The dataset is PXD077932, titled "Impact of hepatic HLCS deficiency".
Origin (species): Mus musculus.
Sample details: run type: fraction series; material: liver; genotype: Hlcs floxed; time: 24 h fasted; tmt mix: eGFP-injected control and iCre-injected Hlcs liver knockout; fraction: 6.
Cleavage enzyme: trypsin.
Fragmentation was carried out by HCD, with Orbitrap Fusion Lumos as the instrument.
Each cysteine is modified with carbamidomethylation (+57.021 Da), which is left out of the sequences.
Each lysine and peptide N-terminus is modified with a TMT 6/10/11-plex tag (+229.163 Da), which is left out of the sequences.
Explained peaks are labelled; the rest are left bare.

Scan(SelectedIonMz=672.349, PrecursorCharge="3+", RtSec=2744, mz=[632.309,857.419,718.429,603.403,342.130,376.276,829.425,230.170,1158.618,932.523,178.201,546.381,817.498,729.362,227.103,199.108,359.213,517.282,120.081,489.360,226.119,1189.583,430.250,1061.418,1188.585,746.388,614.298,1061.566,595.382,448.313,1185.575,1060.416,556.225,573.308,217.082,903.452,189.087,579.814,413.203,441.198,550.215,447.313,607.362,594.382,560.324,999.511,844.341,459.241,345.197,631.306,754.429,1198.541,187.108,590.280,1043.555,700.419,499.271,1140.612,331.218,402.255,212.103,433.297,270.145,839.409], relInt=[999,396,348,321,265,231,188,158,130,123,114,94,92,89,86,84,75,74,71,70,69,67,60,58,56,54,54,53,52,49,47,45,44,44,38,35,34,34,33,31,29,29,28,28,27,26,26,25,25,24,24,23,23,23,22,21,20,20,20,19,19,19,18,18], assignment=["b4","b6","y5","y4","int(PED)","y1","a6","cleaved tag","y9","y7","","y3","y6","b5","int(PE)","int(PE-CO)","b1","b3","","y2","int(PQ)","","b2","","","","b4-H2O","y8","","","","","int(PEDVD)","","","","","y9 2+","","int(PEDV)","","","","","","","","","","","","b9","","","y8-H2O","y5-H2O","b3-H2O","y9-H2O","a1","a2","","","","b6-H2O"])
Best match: EASDPQPEDVDGGLK
Confidence in the match: 99%
Modifications: only the fixed ones
Chemical formula: C80[13C]8H141N19[15N]2O32
Calculated mass: 2014.0261 Da
Share of listed intensity explained: 78%
Backbone bonds with an ion: 14 of 14
Measured neutral mass: 2014.025 Da
Order not shown by the fragments: none